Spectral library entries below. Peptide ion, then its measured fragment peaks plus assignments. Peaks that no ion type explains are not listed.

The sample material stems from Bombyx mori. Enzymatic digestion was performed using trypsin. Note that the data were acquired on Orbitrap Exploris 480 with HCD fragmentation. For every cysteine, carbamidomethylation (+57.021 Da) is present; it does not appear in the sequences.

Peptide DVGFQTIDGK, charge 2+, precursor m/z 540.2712
120.081 13 F immonium
129.102 6 y1-H2O
130.087 3 y1-NH3
147.113 6 y1
177.103 10 internal GF-CO
186.124 3 y2-H2O
187.108 100 a2
201.124 1 internal ID-CO
204.135 13 y2
205.098 4 internal GF
212.104 2 internal QT-H2O
215.103 17 b2
229.119 3 internal ID
230.114 2 internal QT
272.125 8 b3
276.136 2 internal FQ
301.152 2 y3-H2O
319.162 15 y3
322.175 1 y6-H2O^2
333.156 5 internal GFQ
377.185 1 internal FQT
432.245 6 y4
434.205 6 internal GFQT
458.226 2 internal QTID
515.283 1 y5-H2O
533.295 13 y5
643.341 2 y6-H2O
644.324 9 y6-NH3
661.353 8 y6
808.424 4 y7
847.434 3 y8-H2O
865.444 29 y8
Confidence in the match: 99%

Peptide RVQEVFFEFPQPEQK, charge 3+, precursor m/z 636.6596
258.143 13 y2-NH3
275.171 14 y2
355.162 21 internal QPE
363.692 28 y6^2
501.268 100 y4
513.279 36 b4
612.350 44 b5
708.371 17 y6-H2O
726.380 66 y6
731.419 18 a6
759.416 66 b6
873.446 56 y7
878.486 13 a7
906.488 26 b7
1002.485 9 y8
1007.540 22 a8
1035.529 70 b8
Confidence in the match: 99%

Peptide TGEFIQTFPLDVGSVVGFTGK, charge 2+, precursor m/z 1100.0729
159.077 11 b2
187.071 5 internal GE
204.134 9 y2
212.104 7 internal QT-H2O
230.114 8 internal QT
233.165 11 internal FI-CO
242.151 7 internal IQ
249.125 4 internal TF
261.161 6 internal FI
277.119 14 internal EF
288.120 52 b3
305.184 15 y3
325.189 7 internal IQT-H2O
326.172 12 internal PLD
334.139 12 internal GEF
343.199 7 internal IQT
389.221 4 internal FIQ
407.193 15 a4
417.178 10 b4-H2O
425.239 7 internal PLDV
435.189 43 b4
452.253 5 y4
509.273 30 y5
520.279 15 a5
530.262 8 b5-H2O
548.273 17 b5
569.294 5 internal PLDVGS
608.344 28 y6
658.322 5 b6-H2O
676.336 7 b6
707.411 7 y7
759.370 11 b7-H2O
777.378 7 b7
851.466 28 y9
906.441 8 b8-H2O
950.534 21 y10
1065.558 13 y11
1178.650 5 y12
1257.683 6 y13-H2O
1275.699 100 y13
1422.769 29 y14
1523.814 24 y15
1634.853 15 y16-NH3
1651.880 11 y16
Confidence in the match: 99%

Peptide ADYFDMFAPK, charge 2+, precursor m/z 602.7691
129.103 12 y1-H2O
130.087 7 y1-NH3
136.076 100 Y immonium
147.113 16 y1
159.077 12 a2
187.071 12 b2
226.155 6 y2-H2O
244.166 50 y2
315.205 16 y3
316.166 16 internal FAP
350.134 4 b3
394.144 9 internal FDM
426.166 5 internal DYF
462.270 4 y4
593.317 7 y5
708.340 23 y6
855.408 17 y7
1018.470 4 y8
Confidence in the match: 99%